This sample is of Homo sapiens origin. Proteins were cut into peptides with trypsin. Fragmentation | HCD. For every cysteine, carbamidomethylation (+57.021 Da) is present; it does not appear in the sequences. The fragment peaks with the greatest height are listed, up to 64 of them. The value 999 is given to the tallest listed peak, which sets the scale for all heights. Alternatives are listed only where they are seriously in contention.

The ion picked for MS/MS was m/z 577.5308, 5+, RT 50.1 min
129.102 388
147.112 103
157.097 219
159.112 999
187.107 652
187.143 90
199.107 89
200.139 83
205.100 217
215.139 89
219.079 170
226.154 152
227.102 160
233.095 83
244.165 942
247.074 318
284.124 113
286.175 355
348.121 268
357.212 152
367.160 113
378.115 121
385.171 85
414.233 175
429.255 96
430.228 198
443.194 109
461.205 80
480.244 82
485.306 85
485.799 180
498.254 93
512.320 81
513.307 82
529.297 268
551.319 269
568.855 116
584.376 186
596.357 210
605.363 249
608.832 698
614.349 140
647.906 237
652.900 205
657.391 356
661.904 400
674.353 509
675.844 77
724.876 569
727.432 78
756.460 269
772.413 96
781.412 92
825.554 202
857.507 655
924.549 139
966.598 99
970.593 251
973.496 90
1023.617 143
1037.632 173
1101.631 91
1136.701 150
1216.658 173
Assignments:
129.10	y1-H2O
147.11	y1
157.10	internal VG
159.11	a2
187.11	b2
187.14	internal TI-CO
199.11	internal PE-CO
200.14	internal AK
205.10	internal TM-CO
215.14	internal TI
219.08	internal MD-CO
226.15	y2-H2O
227.10	internal PE
233.10	internal TM
244.17	y2
247.07	internal MD
284.12	internal PEG
286.18	b3
348.12	internal TMD
357.21	b4
378.12	internal MDM
385.17	internal PEGT
414.23	internal KVGE
429.26	y8++
430.23	y4
461.21	internal LTMD
485.31	b5
485.80	y9++
498.25	internal PEGTI
529.30	y5
551.32	y10++
584.38	b6
596.36	b12-H2O++
605.36	b12++
608.83	y11++
652.90	b13-H2O++
657.39	y6
661.90	b13++
674.35	y12++
724.88	y13++
756.46	y7
772.41	y14-H2O++
781.41	y14++
825.55	b8
857.51	y8
970.59	y9
1101.63	y10
1216.66	y11
Call: SVVAKVKIPEGTILTMDMLTVKVGEPK (prob. 99%)
Formula: C129H227N31O38S2
Calculated monoisotopic mass: 2882.6225 Da
Precursor error: -1.7 ppm
Cleavages seen: 20 of 26
Organism: Homo sapiens
Residues whose order the peaks leave open: S1-V2, K7-I8, P9-T12, G24-E25